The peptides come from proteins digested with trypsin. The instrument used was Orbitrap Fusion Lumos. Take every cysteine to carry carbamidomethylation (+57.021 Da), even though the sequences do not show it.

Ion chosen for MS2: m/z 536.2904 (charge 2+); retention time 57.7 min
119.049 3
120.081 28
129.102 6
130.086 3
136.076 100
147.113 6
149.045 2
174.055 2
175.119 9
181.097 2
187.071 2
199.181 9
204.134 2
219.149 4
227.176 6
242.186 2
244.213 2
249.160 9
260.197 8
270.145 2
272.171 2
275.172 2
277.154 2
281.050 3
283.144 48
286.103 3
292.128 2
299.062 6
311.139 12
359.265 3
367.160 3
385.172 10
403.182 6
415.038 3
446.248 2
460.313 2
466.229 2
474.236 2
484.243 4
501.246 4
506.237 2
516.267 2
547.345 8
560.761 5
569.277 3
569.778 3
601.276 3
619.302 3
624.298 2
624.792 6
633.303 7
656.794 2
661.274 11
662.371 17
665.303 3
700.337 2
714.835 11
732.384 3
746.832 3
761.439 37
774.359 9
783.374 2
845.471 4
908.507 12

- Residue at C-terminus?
  Lysine, K.

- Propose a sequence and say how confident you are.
  YFVDSTVLK
P(correct): 99%

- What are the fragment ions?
  y1 = 147.113; y2 = 260.197; y3 = 359.265; y4 = 460.313; y5 = 547.345; y6 = 662.371; y7 = 761.439; y8 = 908.507; b2 = 311.139; y1-H2O = 129.102; y1-NH3 = 130.086; y2-H2O = 242.186; y8-NH3^2 = 446.248; a2 = 283.144; int VDST = 403.182; F immonium = 120.081; Y immonium = 136.076

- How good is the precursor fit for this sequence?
  We calculate m/z 536.2897, so the error is +1.3 ppm.